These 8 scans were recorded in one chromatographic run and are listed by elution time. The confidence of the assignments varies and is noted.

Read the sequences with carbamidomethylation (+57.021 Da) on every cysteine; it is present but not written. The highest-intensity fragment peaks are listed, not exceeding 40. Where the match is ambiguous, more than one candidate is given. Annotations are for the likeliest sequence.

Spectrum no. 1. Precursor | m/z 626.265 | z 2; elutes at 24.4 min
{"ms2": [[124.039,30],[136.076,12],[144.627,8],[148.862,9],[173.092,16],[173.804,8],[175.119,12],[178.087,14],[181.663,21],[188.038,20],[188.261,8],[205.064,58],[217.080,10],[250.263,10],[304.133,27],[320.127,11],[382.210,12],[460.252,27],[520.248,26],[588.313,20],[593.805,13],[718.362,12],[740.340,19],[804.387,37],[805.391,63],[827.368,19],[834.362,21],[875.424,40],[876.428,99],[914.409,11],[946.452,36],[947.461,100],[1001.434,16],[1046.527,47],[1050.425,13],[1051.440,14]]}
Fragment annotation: no ion series assigned
Proposed peptide: unknown
Several fragments fit a peptide of similar m/z: GM[Oxidation]VAASEQPTSR (2+), giving 175.119 y1 | 205.064 b2 | 304.133 b3 | 460.252 y4 | 588.313 y5 | 804.387 y7 | 875.424 y8

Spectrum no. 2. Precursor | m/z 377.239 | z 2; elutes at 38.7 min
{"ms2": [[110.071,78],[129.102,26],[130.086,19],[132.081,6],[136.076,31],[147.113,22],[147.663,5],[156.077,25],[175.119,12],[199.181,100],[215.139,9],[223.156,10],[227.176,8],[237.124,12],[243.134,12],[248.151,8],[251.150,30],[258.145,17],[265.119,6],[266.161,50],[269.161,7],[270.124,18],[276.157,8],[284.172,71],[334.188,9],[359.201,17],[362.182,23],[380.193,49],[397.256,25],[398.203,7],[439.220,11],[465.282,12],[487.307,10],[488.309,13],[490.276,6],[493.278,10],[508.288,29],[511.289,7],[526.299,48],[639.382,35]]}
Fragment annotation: no ion series assigned
Proposed peptide: not identified

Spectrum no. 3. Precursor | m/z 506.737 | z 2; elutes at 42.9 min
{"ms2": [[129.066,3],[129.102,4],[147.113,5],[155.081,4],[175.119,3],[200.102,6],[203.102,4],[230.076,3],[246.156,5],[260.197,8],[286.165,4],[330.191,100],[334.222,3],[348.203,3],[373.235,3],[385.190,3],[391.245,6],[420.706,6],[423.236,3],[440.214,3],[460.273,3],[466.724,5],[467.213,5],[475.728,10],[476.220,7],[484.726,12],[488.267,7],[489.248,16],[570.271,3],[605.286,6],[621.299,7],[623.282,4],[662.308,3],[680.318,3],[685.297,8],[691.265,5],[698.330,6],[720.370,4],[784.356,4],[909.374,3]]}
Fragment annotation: no ion series assigned
Proposed peptide: none found

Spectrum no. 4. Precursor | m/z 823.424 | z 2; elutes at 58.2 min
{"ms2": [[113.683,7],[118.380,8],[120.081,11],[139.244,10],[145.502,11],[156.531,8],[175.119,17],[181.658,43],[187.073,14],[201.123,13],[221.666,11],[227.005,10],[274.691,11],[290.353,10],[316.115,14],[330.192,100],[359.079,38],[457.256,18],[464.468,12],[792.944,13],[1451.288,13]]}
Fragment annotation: no ion series assigned
Proposed peptide: no confident match

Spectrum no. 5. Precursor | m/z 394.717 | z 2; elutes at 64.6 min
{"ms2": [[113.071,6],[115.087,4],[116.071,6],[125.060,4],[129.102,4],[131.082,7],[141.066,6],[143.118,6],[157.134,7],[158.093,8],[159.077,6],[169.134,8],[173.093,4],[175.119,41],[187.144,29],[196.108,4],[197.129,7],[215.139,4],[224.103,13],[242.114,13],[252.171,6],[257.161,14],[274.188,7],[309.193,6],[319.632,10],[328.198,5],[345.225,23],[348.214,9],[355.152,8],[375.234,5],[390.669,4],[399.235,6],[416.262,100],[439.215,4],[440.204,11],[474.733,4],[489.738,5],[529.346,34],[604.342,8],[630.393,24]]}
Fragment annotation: 175.119 y1 +R | 274.188 y2 +V | 345.225 y3 +A | 416.262 y4 +A | 604.342 y6 +TS | 158.093 y1-NH3 | 257.161 y2-NH3 | 328.198 y3-NH3 | 399.235 y4-NH3 | 131.082 SA-CO internal | 141.066 SA-H2O internal | 159.077 SA internal | 173.093 AT internal
Proposed peptide: [Acetyl]-AATSAAVR
Certainty: high
Competing matches: none
Monoisotopic mass: 787.4188 Da | Bond coverage: 5 of 7 | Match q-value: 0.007 | Organism: Mycobacterium tuberculosis

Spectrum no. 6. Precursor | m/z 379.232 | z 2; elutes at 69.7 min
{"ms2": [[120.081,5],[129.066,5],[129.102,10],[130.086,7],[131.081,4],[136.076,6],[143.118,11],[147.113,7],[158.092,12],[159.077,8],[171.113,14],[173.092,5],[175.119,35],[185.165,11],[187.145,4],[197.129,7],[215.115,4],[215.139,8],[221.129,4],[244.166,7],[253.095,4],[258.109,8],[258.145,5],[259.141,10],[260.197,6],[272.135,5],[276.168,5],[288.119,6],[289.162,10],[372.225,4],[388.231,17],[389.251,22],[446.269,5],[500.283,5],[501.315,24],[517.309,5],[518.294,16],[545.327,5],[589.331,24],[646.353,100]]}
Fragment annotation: no ion series assigned
Proposed peptide: no reliable match

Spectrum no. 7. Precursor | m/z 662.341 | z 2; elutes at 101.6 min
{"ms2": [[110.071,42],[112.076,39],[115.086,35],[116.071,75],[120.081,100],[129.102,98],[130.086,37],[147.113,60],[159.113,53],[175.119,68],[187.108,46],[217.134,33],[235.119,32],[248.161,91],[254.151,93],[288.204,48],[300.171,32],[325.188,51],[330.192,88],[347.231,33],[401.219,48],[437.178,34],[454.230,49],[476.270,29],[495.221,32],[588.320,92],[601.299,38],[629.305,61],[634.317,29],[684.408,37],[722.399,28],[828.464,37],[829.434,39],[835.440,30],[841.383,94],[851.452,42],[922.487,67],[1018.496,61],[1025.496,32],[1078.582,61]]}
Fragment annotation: 116.071 y1 +P | 187.108 y2 +A | 835.440 b8 | 1018.496 b11-H2O | 110.071 immonium H
Proposed peptide: LGLPHMSVGGSTAP
Certainty: low
Competing matches: none

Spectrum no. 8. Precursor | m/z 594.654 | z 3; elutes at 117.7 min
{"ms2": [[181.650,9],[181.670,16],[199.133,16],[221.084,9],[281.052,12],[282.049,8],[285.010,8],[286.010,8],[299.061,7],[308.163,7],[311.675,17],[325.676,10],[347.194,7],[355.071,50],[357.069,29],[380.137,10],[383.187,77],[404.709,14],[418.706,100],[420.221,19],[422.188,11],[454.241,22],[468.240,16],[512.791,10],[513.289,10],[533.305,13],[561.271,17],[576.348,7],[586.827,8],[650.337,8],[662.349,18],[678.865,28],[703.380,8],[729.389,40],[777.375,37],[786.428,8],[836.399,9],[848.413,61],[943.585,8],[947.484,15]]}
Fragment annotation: 512.791 y9++ | 678.865 y12++ +GQF | 729.389 y13++ +T | 308.163 b3-NH3 | 513.289 y9++ M+1
Proposed peptide: NPLTGQFPAAYPRPPR
Certainty: low
Competing matches: none
Probably co-isolated: ALRDGHDAVADEIASSR (3+), giving 420.221 y4 | 533.305 y5 | 650.337 b6 | 662.349 y6 | 777.375 y7 | 836.399 b8 | 848.413 y8 | 947.484 y9

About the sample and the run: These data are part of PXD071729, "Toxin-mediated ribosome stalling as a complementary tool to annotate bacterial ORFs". Species: Mycobacterium tuberculosis H37Rv. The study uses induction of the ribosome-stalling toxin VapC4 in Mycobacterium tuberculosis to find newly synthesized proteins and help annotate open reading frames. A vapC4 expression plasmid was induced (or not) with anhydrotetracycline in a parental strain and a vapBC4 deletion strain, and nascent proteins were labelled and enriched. Proteins were digested with trypsin. The instrument in this experiment was Orbitrap Eclipse.